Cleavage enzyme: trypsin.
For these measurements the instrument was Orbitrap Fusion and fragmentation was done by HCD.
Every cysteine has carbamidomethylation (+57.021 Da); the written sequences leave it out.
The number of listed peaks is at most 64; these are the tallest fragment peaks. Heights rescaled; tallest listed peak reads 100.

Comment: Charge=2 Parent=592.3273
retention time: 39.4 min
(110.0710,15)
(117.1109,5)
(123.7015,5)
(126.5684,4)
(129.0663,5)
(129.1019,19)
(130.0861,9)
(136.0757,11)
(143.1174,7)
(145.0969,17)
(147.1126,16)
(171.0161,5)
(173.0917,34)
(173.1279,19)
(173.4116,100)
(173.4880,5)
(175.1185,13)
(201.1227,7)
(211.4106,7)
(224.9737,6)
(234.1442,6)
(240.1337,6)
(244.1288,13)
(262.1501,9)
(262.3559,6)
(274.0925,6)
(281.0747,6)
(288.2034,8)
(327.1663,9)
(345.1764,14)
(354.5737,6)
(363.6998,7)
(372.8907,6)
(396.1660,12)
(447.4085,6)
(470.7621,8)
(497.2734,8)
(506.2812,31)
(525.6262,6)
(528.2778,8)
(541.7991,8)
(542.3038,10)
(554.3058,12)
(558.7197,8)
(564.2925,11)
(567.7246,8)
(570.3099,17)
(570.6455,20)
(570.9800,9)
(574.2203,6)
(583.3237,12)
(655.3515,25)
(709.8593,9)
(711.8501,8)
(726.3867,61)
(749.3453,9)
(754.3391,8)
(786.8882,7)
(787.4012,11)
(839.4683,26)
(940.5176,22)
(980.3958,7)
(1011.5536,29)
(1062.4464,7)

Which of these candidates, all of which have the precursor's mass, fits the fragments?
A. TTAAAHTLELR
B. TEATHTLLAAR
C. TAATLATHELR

The answer is C, TAATLATHELR.

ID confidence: very high
Peak annotations: immonium H = 110.07, a2 = 145.10, b2 = 173.09, y1 = 175.12, b3 = 244.13, y2 = 288.20, b4-H2O = 327.17, b4 = 345.18, y6 2+ = 363.70, y8 2+ = 470.76, y9-H2O 2+ = 497.27, y9 2+ = 506.28, y10 2+ = 541.80, y10 2+ 13C = 542.30, y4 = 554.31, precursor-H2O 2+ = 583.32, y5 = 655.35, y6 = 726.39, y7 = 839.47, y8 = 940.52, y9 = 1011.55